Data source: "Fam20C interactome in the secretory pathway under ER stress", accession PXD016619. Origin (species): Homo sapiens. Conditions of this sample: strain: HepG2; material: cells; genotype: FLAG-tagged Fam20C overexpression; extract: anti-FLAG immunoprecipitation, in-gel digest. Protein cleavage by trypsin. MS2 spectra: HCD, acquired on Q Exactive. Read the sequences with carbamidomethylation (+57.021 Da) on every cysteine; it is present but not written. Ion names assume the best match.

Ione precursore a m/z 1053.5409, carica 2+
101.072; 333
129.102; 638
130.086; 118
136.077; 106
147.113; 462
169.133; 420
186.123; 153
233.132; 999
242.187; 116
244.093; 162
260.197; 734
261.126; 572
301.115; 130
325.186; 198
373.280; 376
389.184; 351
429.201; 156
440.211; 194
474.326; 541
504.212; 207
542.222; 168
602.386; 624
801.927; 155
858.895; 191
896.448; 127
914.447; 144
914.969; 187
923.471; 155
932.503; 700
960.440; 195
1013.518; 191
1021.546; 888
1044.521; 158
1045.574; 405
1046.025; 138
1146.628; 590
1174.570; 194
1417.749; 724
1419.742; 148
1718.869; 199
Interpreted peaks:
y1 +K 147.11
y2 +L 260.20
y3 +I 373.28
y4 +T 474.33
y6 +GA 602.39
y9 +TND 932.50
y10 +I 1045.57
y11 +T 1146.63
y14 +GDV 1417.75
y16(2+) +GK 801.93
y18(2+) +QD 923.47
b2 +M[Oxidation]I 261.13
b3 +Q 389.18
b4 +D 504.21
b9 960.44
b11 +TI 1174.57
y1-H2O 129.10
y1-NH3 130.09
y2-H2O 242.19
y18-NH3(2+) 914.97
b3-CH4SO 325.19
b4-CH4SO 440.21
b9-CH4SO 896.45
b17-NH3(2+) 858.90
a2 233.13
precursor-H2O(2+) 1044.52
int. GK 186.12
int. QD 244.09
int. QDG 301.12
imm Q 101.07
What it could be:
* M[Oxidation]IQDGKGDVTITNDGATILK | 99%
Chemical formula: C88H152N24O33S
Mass error: -0.1 ppm
Intensity explained: 81%
Protein: T-complex protein 1 subunit delta (CCT4, P50991)
Organism: Homo sapiens
Neutral mass: 2105.067 Da